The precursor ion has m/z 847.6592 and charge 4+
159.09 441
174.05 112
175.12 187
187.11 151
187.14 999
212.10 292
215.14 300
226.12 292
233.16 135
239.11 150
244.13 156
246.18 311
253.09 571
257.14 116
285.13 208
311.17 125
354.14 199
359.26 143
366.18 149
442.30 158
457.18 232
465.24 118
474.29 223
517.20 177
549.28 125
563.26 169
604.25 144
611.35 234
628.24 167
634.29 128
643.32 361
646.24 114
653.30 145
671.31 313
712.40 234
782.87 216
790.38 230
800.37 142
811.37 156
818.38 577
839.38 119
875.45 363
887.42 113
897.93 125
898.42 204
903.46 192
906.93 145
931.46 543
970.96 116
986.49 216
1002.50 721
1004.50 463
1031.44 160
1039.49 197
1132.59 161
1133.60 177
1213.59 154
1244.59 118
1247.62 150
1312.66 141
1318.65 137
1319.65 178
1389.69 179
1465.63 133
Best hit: TLTW(+31.99)HFIAPNVHDFTWAADKEYTHDIVK, probability 0.85 or something else, probability 0.15
PTMs: dioxidation on W4; Chemical formula: C158H223N39O45; Mass error: -8.4 ppm; Intensity explained: 82%; Bonds covered: 20 of 27; Source protein: Peptidase family M1, membrane alanine aminopeptidase (Fjoh_1191, A5FKP8); Organism: Flavobacterium johnsoniae; Measured neutral mass: 3386.608 Da
Marked peaks: 159.09 imm W, 187.14 a2, 212.10 int PN, 215.14 b2, 239.11 int TH, 244.13 int DK, 246.18 y2, 253.09 int HD, 257.14 int HF-CO, 285.13 int HF, 311.17 int PNV, 354.14 int THD, 359.26 y3, 366.18 int HDI, 457.18 int TW(+31.99)H, 465.24 int HDIV, 474.29 y4, 517.20 int YTHD, 563.26 int PNVHD, 604.25 int TW(+31.99)HF, 611.35 y5, 643.32 a5, 653.30 b5-H2O, 671.31 b5, 712.40 y6, 782.87 b13²⁺, 790.38 a6, 800.37 b6-H2O, 818.38 b6, 875.45 y7, 897.93 b15-H2O²⁺, 898.42 b15-NH3²⁺, 903.46 a7, 906.93 b15²⁺, 931.46 b7, 986.49 y8-H2O, 1002.50 b8, 1004.50 y8, 1132.59 y9, 1133.60 y9+i, 1213.59 b10, 1247.62 y10, 1312.66 b11, 1318.65 y11, 1319.65 y11+i, 1389.69 y12

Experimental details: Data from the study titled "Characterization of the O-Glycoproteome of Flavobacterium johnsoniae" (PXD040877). Material from Flavobacterium johnsoniae UW101 was analysed. Sample details: strain: UW101; material: soluble fraction; extract: SDS-PAGE gel bands, trypsin digest. The proteins were cleaved with trypsin. MS used: Orbitrap Fusion Lumos.